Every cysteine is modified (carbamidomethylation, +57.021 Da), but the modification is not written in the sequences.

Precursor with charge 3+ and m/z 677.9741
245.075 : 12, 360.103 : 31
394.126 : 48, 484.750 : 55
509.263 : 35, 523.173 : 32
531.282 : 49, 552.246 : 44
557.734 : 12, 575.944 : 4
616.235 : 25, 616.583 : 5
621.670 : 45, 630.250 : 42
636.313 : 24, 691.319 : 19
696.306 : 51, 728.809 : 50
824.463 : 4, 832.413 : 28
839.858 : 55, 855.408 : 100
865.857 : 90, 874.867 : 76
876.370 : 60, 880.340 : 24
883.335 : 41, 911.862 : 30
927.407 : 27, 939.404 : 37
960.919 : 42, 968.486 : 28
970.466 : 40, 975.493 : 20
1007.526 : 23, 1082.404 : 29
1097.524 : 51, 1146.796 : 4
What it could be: {"LAVEYDDEEIGDLEHER": "very likely, 90%"}
Formula: C86H130N22O35
Mass error: -3.2 ppm
Share of listed intensity explained: 42%
Bonds covered: 6 of 16
Organism: Chlamydomonas reinhardtii
Order not shown by the fragments: L1-V3, E4-Y5, D7-E8, G11-R17
Peaks accounted for:
m/z 855.408: y7
m/z 968.486: y8 +I
m/z 484.750: y8^2
m/z 1097.524: y9 +E
m/z 728.809: y12^2 +DDE
m/z 874.867: y14^2 +EY
m/z 691.319: b6
m/z 552.246: y4-H2O
m/z 865.857: y14-H2O^2
m/z 360.103: int. DDE
m/z 394.126: int. YDD

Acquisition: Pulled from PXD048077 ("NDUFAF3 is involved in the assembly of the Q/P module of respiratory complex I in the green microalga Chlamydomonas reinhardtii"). This sample is of Chlamydomonas reinhardtii origin. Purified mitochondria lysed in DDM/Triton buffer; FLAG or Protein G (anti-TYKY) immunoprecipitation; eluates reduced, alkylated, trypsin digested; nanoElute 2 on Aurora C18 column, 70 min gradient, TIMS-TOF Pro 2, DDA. Sample conditions: material: purified mitochondria; extract: immunoprecipitation eluate. The digestion used trypsin. Source instrument: Q Exactive.